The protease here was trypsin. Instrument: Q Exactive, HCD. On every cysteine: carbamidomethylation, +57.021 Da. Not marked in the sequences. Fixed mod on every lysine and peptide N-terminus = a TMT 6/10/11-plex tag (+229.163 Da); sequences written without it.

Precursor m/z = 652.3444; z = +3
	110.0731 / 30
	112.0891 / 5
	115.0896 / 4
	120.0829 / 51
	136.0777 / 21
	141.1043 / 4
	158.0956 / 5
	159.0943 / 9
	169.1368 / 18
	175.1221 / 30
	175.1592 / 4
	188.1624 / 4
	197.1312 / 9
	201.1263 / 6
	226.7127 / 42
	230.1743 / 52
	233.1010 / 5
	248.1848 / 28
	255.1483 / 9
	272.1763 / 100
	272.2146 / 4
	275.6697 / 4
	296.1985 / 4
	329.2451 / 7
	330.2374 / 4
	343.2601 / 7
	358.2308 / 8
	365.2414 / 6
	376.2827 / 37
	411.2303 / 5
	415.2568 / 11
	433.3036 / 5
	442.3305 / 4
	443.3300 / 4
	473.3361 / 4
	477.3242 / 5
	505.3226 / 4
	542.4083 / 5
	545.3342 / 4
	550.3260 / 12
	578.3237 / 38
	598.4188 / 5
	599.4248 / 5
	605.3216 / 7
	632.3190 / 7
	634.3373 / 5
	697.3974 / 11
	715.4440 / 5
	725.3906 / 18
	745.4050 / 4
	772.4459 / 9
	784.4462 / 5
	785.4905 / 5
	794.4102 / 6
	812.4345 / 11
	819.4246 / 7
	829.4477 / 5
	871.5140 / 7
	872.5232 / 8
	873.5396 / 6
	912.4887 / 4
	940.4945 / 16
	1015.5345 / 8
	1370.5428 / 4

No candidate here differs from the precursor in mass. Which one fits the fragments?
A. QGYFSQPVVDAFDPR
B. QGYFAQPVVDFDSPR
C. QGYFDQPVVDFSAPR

A: QGYFSQPVVDAFDPR. Count the b and y ions that match: 11 for A, 6 for B and 6 for C.

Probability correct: 0.99
Explained peaks:
- y(1) +R, 175.1221
- y(2) +P, 272.1763
- y(5) +AFD, 605.3216
- y(7) +VD, 819.4246
- y(9) +PV, 1015.5345
- b(1) +Q, 358.2308
- b(2) +G, 415.2568
- b(3) +Y, 578.3237
- b(4) +F, 725.3906
- b(5) +S, 812.4345
- b(6) +Q, 940.4945
- y(1)-NH3, 158.0956
- y(2)-NH3, 255.1483
- b(5)-H2O, 794.4102
- a(1), 330.2374
- a(3), 550.3260
- a(4), 697.3974
- a(6), 912.4887
- int. PV-CO, 169.1368
- int. PV, 197.1312
- int. PVV, 296.1985
- int. PVVD, 411.2303
- immonium R-NH3, 112.0891
- immonium F, 120.0829
- immonium Y, 136.0777
- intact tag, 230.1743